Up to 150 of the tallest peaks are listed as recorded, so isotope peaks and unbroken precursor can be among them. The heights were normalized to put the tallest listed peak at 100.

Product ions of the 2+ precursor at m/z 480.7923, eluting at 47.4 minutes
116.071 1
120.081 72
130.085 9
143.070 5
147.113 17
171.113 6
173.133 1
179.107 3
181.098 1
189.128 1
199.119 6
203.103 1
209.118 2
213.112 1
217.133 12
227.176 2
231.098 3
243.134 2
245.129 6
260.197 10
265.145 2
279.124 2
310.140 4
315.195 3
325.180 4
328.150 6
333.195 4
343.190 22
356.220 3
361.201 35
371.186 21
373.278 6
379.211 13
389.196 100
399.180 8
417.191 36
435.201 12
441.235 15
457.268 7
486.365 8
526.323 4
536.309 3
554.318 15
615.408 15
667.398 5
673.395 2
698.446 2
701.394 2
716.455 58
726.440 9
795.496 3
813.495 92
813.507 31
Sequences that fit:
  FPTELLLK - secure
PTMs: none | Explained intensity: 43% | Cleavages seen: 7 of 7 | Residues whose order the peaks leave open: none
What each peak is: 120.08 [F immonium], 716.46 [y6], 813.51 [y7], 147.11 [y1], 441.24 [PTEL internal], 554.32 [PTELL internal], 615.41 [y5], 217.13 [a2], 260.20 [y2], 130.09 [y1-NH3], 486.37 [y4], 457.27 [TELL internal], 328.15 [PTE internal], 245.13 [b2], 373.28 [y3], 667.40 [PTELLL internal], 310.14 [PTE-H2O internal], 795.50 [y7-H2O], 356.22 [ELL internal], 698.45 [y6-H2O], 673.40 [a6], 701.39 [b6]

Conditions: Digestion was done with trypsin.